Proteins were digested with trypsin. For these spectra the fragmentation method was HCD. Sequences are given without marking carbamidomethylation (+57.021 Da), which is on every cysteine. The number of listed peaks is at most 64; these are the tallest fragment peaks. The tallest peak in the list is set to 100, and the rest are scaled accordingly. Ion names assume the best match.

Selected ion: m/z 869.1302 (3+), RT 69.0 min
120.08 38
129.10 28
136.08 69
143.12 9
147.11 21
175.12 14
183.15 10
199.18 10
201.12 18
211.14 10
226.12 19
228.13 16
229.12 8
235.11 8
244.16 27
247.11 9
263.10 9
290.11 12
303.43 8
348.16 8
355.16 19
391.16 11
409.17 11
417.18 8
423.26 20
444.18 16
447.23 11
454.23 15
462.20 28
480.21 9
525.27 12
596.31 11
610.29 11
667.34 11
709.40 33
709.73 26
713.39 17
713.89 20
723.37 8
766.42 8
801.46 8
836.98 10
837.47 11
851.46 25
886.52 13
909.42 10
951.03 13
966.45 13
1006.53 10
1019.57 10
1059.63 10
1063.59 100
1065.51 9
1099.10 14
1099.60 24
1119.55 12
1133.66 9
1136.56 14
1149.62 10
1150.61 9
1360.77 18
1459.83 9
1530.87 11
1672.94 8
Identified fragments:
147.11 y1+ +K
1059.63 y10+
1360.77 y13+ +DSV
1459.83 y14+ +V
1530.87 y15+ +A
801.46 y16++ +A
1672.94 y17+ +A
836.98 y17++
951.03 y19++ +EV
1063.59 y21++ +PQ
1099.10 y22++ +A
1149.62 y23++ +T
409.17 b4+
480.21 b5+ +A
129.10 y1-H2O+
201.12 y2-NH3+
290.11 b3-H2O+
391.16 b4-H2O+
462.20 b5-H2O+
1136.56 b23-NH3++
226.12 PQ internal
229.12 EV internal
355.16 PQE internal
454.23 PQEV internal
525.27 PQEVA internal
136.08 Y immonium
1099.60 y22++ M+1
Sequence: GSYTAPQEVAAAVDSVTKADILTVAK 0.90
Modified residues: none
Chemical formula: C114H189N29O40
Calculated monoisotopic mass: 2604.3647 Da
Matched intensity: 51%
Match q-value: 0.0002
Order not fixed by the main ion series: G1-Y3, P6-Q7, E8-V9, D14-V16, T17-A25